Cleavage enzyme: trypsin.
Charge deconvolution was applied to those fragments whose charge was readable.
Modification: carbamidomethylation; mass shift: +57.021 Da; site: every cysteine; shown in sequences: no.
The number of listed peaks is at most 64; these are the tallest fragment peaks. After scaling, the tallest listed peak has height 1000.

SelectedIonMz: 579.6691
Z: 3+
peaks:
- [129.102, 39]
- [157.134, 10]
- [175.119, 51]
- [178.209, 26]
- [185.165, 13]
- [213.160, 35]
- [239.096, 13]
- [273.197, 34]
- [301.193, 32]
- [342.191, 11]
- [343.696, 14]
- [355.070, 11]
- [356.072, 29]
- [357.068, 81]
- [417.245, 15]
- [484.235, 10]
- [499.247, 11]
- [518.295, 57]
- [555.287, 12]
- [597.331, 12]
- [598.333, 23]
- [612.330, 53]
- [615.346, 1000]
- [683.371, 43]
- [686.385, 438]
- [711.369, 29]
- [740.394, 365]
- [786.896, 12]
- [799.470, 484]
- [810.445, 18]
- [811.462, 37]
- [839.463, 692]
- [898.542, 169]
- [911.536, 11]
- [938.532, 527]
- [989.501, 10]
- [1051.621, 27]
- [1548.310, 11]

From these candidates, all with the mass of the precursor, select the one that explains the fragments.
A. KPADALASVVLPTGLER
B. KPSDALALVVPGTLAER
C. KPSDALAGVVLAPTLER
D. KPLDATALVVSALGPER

Candidate C, KPSDALAGVVLAPTLER. b and y ion matches: 2 for A, 5 for B, 16 for C and 1 for D.

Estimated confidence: almost certain
Matched peaks:
- 175.119: y(1)+
- 185.165: internal VL-CO
- 213.160: internal VL
- 342.191: b(7)++
- 343.696: y(6)++
- 417.245: y(3)+
- 499.247: b(5)+
- 518.295: y(4)+
- 597.331: y(5)-H2O+
- 612.330: b(6)+
- 615.346: y(5)+
- 683.371: b(7)+
- 686.385: y(6)+
- 740.394: b(8)+
- 799.470: y(7)+
- 839.463: b(9)+
- 898.542: y(8)+
- 938.532: b(10)+
- 1051.621: b(11)+